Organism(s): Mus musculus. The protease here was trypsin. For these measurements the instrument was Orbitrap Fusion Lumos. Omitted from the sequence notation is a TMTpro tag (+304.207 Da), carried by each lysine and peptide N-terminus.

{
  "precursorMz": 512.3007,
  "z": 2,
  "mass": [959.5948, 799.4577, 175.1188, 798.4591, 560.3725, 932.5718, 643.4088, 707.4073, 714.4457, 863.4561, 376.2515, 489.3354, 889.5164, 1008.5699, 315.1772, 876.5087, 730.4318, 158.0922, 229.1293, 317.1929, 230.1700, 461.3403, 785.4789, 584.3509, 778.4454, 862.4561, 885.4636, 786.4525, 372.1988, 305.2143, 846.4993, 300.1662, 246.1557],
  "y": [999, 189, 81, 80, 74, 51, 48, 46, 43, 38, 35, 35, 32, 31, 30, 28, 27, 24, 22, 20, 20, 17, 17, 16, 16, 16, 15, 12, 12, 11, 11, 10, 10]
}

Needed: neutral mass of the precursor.
1022.587 Da, calculated as (m/z − 1.00728) × 2.

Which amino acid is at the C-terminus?
R, arginine.

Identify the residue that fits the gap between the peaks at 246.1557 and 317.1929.
gap=71.0372; residue=alanine (A); residue mass=71.0371

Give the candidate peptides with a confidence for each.
1. ALAM(ox)AAR: 99%

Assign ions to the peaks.
y1-NH3 158.09
y1 175.12
y2-NH3 229.13
y2 246.16
y3-NH3 300.17
intact tag 305.21
y3 317.19
b1 376.25
a2 461.34
b2 489.34
b3 560.37
y6-CH4SO 584.35
b4-CH4SO 643.41
b4 707.41
b5-CH4SO 714.45
b5 778.45
b6-CH4SO 785.48

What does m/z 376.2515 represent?
The ion observed at m/z 376.2515 is b1. It represents the first residue (A), charge 1+.

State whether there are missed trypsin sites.
The peptide contains none.

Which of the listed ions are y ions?
y1, y2 and y3.